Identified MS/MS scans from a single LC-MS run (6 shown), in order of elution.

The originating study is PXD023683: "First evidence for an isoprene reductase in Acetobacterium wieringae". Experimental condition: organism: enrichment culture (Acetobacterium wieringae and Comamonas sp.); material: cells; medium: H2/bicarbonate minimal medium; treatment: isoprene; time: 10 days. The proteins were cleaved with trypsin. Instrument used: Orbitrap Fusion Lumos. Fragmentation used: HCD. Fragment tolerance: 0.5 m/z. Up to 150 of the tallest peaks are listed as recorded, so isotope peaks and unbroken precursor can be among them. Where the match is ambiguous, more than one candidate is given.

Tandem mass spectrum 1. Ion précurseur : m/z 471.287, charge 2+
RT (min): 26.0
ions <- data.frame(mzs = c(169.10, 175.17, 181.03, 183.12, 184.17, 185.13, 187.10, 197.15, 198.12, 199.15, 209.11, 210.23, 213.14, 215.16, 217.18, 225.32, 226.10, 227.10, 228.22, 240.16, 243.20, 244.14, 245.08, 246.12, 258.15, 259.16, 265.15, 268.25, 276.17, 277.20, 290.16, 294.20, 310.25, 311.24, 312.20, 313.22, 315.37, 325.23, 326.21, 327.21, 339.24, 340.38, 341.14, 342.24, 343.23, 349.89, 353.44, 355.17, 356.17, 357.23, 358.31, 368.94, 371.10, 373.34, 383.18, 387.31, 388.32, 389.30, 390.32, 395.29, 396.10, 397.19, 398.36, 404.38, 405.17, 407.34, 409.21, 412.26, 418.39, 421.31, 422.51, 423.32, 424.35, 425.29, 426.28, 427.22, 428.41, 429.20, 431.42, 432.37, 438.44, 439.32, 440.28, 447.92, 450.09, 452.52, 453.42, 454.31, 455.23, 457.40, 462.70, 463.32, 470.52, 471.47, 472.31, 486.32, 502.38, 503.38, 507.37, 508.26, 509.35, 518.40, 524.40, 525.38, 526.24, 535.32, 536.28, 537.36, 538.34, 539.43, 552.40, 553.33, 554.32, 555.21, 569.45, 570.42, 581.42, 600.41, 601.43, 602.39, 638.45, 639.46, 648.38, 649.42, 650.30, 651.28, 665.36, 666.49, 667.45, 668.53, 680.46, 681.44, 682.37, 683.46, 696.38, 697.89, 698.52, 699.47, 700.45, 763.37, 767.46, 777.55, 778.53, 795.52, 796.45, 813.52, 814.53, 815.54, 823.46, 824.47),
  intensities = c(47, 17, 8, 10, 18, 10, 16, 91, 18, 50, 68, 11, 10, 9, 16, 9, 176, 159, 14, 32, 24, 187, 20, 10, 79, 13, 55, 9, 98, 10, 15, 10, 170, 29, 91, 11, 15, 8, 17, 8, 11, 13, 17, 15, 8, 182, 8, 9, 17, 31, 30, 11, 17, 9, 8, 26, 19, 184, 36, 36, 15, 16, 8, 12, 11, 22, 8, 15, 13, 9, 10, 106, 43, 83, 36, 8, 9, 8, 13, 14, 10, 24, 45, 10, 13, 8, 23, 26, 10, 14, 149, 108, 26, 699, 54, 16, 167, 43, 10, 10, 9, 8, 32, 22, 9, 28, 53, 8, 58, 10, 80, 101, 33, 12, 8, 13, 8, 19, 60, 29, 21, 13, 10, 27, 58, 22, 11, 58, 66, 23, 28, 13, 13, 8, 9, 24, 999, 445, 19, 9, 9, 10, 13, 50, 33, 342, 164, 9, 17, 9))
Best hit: KDPVILEK
Estimated confidence: 0.99
Mods: none
Assignments: y2 (276.17), y3 (389.30), y4 (502.38), y5 (601.43), y6 (698.52), y6++ (349.89), y7 (813.52), b2 (244.14), b4 (440.28), b5 (553.33), b6 (666.49), y2-H2O (258.15), y6-H2O (680.46), b2-H2O (226.10), b4-NH3 (423.32), b5-H2O (535.32), b5-NH3 (536.28), b6-NH3 (649.42), a6 (638.45), y3 M+1 (390.32), b4-NH3 M+1 (424.35), y4 M+1 (503.38), b5-NH3 M+1 (537.36), b5 M+1 (554.32), y5 M+1 (602.39), y6-H2O M+1 (681.44), y6 M+1 (699.47), y7 M+1 (814.53)

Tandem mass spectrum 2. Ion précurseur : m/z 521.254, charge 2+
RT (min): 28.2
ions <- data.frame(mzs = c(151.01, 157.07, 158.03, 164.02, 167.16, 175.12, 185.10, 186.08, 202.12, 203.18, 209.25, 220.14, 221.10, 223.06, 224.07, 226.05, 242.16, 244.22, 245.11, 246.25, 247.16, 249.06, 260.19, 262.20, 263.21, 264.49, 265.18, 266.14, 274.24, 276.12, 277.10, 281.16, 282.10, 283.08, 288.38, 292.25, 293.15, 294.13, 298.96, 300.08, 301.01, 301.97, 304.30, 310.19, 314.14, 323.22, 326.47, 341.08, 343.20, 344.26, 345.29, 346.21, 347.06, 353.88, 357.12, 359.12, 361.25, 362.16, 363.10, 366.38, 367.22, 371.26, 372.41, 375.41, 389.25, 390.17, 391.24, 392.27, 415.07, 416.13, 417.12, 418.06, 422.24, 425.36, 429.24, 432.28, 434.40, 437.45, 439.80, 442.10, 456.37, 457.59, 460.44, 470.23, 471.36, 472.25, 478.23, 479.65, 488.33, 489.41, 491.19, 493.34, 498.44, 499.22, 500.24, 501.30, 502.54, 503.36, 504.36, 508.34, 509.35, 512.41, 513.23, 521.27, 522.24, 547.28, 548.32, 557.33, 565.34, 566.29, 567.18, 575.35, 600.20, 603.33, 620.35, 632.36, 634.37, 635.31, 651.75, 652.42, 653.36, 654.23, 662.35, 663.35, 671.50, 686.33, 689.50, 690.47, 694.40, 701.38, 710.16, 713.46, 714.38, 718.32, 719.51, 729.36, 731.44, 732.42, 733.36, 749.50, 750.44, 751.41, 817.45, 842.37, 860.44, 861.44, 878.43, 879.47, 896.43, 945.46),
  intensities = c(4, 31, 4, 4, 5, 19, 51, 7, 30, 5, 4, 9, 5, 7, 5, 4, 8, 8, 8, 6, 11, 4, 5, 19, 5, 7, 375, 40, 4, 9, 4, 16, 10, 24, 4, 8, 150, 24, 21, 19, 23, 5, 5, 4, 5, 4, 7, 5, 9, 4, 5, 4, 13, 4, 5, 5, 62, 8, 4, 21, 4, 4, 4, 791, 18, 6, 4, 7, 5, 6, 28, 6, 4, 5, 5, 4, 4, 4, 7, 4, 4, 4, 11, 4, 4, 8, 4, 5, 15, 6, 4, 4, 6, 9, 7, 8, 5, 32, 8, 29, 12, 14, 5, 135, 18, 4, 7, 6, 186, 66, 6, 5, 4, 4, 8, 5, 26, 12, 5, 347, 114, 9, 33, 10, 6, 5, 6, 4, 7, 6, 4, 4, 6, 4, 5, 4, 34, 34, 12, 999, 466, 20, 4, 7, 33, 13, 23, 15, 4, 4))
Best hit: YEPSGFVSR
Estimated confidence: 0.99
Mods: none
Assignments: y3 (361.25), y4 (508.34), y5 (565.34), y6 (652.42), y7 (749.50), y7++ (375.41), y8 (878.43), b2 (293.15), y1-H2O (157.07), y6-H2O (634.37), y7-H2O (731.44), y7-NH3 (732.42), y7-H2O++ (366.38), y8-H2O (860.44), a2 (265.18), y3 M+1 (362.16), y4 M+1 (509.35), y5 M+1 (566.29), y6-H2O M+1 (635.31), y6 M+1 (653.36), y7-NH3 M+1 (733.36), y7 M+1 (750.44), y8-H2O M+1 (861.44), y8 M+1 (879.47)

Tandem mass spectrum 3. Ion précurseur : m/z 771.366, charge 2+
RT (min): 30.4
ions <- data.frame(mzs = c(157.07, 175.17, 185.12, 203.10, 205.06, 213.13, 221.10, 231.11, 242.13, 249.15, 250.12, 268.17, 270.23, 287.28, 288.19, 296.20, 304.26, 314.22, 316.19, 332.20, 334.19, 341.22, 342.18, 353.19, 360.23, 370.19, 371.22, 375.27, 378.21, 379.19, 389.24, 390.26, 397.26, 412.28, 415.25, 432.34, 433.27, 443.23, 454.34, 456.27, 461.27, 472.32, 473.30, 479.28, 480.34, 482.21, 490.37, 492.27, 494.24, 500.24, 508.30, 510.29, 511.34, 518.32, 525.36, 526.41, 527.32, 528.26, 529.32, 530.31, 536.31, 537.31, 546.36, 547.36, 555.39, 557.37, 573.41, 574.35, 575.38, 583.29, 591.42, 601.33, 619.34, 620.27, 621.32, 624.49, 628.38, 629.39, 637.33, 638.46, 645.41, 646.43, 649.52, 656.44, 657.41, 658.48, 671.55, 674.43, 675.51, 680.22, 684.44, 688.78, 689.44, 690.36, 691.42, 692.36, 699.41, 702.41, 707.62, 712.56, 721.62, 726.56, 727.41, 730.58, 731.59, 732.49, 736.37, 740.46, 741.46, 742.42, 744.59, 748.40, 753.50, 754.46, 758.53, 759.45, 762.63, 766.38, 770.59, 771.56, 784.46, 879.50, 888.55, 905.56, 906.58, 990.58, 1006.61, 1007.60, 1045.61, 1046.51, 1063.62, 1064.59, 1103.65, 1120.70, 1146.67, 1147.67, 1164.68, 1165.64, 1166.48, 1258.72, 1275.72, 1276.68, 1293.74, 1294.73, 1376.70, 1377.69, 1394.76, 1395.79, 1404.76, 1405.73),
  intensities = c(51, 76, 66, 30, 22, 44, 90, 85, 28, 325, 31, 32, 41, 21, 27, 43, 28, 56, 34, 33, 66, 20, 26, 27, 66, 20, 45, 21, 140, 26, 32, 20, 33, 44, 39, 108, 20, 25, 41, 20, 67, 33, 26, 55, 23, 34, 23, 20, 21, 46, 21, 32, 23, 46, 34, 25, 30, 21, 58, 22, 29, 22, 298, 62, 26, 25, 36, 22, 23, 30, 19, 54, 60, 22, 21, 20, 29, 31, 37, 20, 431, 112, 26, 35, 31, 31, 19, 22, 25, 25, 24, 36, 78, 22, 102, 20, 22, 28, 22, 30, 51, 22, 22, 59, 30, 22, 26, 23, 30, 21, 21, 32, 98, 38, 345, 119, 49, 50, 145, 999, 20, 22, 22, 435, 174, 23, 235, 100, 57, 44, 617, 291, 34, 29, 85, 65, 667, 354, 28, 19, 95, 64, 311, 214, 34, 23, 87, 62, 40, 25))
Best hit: M(+15.99)TETGTFIVNGAER
Estimated confidence: 0.99
Mods: oxidation on M1
Assignments: y1 (175.17), y2 (304.26), y3 (375.27), y4 (432.34), y5 (546.36), y6 (645.41), y7 (758.53), y8 (905.56), y9 (1006.61), y10 (1063.62), y11 (1164.68), y12 (1293.74), y13 (1394.76), b2 (249.15), b3 (378.21), b4 (479.28), b5 (536.31), b6 (637.33), b7 (784.46), y4-NH3 (415.25), y5-NH3 (529.32), y6-NH3 (628.38), y7-H2O (740.46), y7-NH3 (741.46), y8-NH3 (888.55), y10-H2O (1045.61), y11-H2O (1146.67), y12-H2O (1275.72), b2-H2O (231.11), b3-H2O (360.23), b4-H2O (461.27), b5-H2O (518.32), b6-H2O (619.34), b7-H2O (766.38), b8-H2O (879.50), a2 (221.10), a5 (508.30), b3 M+1 (379.19), y4 M+1 (433.27), b4 M+1 (480.34), y5-NH3 M+1 (530.31), y5 M+1 (547.36), b6-H2O M+1 (620.27), b6 M+1 (638.46), y6 M+1 (646.43), y7 M+1 (759.45), y8 M+1 (906.58), y9 M+1 (1007.60), y10 M+1 (1064.59), y11 M+1 (1165.64), y12 M+1 (1294.73), y13 M+1 (1395.79)

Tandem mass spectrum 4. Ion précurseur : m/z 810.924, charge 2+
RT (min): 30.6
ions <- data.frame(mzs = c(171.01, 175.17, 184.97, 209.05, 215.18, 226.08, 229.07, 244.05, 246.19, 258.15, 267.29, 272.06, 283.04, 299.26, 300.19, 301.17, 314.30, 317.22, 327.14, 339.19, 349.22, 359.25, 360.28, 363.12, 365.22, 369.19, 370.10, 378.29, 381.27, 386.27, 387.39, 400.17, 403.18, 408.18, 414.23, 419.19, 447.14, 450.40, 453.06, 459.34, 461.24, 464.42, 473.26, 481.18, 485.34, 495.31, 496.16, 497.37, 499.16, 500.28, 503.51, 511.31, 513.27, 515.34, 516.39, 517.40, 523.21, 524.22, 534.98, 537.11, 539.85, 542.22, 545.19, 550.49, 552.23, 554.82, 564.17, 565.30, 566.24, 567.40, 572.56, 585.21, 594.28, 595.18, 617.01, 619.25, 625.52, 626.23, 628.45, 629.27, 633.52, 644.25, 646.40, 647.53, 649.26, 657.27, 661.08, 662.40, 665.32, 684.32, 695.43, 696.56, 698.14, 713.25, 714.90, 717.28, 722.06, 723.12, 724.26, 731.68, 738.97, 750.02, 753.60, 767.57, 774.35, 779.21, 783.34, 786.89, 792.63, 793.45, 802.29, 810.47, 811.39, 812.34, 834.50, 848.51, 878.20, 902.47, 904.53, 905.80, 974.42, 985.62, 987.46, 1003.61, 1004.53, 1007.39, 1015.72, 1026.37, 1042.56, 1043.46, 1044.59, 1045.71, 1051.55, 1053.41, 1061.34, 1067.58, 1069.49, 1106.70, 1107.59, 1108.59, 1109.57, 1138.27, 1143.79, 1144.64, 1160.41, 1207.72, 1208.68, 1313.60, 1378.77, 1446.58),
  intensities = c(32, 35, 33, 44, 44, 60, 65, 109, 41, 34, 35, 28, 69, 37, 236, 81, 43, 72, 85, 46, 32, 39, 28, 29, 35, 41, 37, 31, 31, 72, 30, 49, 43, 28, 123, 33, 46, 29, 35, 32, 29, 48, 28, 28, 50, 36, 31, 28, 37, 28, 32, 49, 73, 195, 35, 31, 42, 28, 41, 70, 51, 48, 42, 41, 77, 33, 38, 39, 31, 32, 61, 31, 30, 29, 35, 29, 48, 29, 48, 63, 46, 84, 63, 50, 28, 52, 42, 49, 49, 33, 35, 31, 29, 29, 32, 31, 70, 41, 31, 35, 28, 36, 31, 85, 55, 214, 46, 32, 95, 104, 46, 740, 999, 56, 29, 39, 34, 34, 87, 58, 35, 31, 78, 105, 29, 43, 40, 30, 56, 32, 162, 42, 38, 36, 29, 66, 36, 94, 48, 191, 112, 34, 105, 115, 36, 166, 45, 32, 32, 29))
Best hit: DKGIVGM(+15.99)GGAGFPTAVK
Estimated confidence: 0.99
Mods: oxidation on M7
Assignments: y2 (246.19), y3 (317.22), y5 (515.34), y6 (662.40), y10 (904.53), y11 (1051.55), y12 (1108.59), y13 (1207.72), y16++ (753.60), b2 (244.05), b4 (414.23), b5 (513.27), b7 (717.28), b8 (774.35), b10 (902.47), b12 (1106.70), y3-H2O (299.26), y3-NH3 (300.19), b2-H2O (226.08), b5-H2O (495.31), a4 (386.27), a5 (485.34), y5 M+1 (516.39), b12 M+1 (1107.59), y12 M+1 (1109.57), y13 M+1 (1208.68)

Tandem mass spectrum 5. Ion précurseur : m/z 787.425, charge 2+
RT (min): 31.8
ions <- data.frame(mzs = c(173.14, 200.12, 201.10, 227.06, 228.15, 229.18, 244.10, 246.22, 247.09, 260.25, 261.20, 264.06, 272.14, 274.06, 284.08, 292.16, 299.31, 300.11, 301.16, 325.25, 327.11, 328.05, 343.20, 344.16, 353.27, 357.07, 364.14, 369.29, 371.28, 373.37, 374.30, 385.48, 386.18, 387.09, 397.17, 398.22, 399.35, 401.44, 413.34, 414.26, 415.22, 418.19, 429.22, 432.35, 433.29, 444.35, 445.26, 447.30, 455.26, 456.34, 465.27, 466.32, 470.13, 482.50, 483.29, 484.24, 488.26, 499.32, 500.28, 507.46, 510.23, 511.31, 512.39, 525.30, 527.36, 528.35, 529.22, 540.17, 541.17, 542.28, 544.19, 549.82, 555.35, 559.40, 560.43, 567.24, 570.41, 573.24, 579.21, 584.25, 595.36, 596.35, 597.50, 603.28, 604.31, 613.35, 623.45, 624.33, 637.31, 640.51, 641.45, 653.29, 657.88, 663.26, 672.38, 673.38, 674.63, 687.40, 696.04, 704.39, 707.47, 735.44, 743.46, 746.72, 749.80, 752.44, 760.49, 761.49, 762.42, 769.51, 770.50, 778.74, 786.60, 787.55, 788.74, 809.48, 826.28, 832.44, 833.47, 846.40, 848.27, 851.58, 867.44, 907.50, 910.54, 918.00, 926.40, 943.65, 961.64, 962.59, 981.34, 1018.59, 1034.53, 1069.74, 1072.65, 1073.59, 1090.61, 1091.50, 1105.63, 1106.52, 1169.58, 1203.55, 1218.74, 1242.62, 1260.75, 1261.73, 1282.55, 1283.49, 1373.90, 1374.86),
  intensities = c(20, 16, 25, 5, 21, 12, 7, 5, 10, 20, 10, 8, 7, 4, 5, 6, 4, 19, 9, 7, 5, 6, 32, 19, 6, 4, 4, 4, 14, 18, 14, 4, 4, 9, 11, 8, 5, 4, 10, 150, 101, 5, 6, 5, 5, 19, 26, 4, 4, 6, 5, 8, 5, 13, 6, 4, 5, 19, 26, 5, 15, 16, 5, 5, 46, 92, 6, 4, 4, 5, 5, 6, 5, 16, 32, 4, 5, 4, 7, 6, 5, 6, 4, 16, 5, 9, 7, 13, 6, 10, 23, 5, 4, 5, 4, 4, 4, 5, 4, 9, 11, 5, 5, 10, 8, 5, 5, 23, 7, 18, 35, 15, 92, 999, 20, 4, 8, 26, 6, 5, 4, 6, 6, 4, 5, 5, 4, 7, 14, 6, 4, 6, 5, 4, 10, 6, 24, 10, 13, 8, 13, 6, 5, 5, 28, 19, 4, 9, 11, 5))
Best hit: TVIGLEEAGTGQGTIK
Estimated confidence: 0.99
Mods: none
Assignments: y2 (260.25), y6 (603.28), y7 (704.39), y8 (761.49), y9 (832.44), y10 (961.64), y11 (1090.61), y13 (1260.75), b2 (201.10), b4 (371.28), b6 (613.35), y5-H2O (528.35), y8-H2O (743.46), y11-H2O (1072.65), b4-H2O (353.27), b5-H2O (466.32), b6-H2O (595.36), a2 (173.14), a5 (456.34), prec-H2O++ (778.74), y5-H2O M+1 (529.22), y6 M+1 (604.31), y8 M+1 (762.42), y9 M+1 (833.47), y10 M+1 (962.59), y11-H2O M+1 (1073.59), y11 M+1 (1091.50), y13 M+1 (1261.73)

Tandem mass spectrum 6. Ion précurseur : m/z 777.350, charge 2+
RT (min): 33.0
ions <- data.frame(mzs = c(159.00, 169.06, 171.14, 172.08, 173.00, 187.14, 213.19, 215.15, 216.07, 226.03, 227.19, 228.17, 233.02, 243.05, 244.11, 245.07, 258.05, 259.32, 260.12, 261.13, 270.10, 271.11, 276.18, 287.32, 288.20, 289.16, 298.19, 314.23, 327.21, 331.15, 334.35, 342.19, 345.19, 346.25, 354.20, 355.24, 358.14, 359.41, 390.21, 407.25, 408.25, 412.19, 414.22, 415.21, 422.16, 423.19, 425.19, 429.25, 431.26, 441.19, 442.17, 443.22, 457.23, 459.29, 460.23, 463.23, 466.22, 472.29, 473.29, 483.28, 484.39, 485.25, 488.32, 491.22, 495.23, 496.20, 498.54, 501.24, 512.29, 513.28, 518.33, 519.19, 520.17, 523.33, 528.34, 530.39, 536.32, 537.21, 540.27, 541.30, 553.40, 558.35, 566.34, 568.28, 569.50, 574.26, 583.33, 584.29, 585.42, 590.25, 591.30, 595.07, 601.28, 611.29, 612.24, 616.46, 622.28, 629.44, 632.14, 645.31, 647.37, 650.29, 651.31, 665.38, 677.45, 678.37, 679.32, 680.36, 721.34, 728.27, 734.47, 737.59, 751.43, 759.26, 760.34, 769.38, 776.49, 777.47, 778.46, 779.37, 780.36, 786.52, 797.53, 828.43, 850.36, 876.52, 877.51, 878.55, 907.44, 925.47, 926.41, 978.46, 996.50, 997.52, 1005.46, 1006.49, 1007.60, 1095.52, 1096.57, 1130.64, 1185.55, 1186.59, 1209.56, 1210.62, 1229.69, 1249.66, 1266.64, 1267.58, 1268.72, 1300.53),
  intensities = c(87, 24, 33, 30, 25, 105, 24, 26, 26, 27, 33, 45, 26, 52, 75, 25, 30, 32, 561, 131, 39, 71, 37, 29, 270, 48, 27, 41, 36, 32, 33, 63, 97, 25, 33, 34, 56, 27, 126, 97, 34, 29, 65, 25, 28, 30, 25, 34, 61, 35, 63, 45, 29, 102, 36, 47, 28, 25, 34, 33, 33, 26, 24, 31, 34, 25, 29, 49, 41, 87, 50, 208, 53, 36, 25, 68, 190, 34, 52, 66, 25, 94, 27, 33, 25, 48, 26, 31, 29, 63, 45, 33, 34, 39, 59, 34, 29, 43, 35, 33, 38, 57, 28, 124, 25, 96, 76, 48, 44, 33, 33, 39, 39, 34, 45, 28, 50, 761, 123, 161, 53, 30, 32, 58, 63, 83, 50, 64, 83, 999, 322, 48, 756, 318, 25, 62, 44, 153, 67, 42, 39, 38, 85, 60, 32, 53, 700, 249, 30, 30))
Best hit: TWGNVAPYEEMEK
Estimated confidence: 0.99
Mods: none
Assignments: y2 (276.18), y3 (407.25), y4 (536.32), y5 (665.38), y6 (828.43), y7 (925.47), y8 (996.50), y9 (1095.52), y10 (1209.56), y11 (1266.64), b2 (288.20), b3 (345.19), b4 (459.29), b5 (558.35), b6 (629.44), y3-NH3 (390.21), y4-H2O (518.33), y4-NH3 (519.19), y5-H2O (647.37), y7-H2O (907.44), y8-H2O (978.46), b3-H2O (327.21), b4-NH3 (442.17), b5-NH3 (541.30), a2 (260.12), a4 (431.26), Imm-W (159.00), y3 M+1 (408.25), b4 M+1 (460.23), y4-NH3 M+1 (520.17), y4 M+1 (537.21), y7 M+1 (926.41), y8 M+1 (997.52), y9 M+1 (1096.57), y10 M+1 (1210.62), y11 M+1 (1267.58)